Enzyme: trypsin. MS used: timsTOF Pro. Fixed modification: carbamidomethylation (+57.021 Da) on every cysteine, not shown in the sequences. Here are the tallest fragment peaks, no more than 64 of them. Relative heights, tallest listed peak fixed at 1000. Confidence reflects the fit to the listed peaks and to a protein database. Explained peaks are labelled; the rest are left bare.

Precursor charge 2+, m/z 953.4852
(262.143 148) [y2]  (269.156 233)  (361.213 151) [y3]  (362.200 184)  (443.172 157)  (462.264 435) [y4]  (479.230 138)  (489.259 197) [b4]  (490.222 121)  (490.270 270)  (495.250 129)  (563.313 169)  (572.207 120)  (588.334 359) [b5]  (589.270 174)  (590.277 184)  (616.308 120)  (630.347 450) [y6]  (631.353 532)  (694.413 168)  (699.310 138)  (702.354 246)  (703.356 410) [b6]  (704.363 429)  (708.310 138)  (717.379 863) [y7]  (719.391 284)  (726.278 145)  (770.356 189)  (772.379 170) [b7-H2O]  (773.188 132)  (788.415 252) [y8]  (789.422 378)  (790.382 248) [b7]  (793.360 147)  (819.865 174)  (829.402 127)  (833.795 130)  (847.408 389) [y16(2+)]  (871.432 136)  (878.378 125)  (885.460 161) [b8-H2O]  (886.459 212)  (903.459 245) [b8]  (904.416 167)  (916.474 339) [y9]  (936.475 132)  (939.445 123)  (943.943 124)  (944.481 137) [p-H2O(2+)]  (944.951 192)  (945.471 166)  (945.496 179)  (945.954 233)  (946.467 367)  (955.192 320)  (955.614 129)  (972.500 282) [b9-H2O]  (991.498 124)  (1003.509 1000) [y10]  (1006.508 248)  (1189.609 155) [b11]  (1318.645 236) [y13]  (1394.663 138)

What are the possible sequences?
* VIFEVDSLSQASPATVSR - 99%

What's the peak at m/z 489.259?
m/z 489.259, ion b4, the first 4 residues (VIFE), charge 1+.

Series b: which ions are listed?
b4, b5, b6, b7, b8 and b11.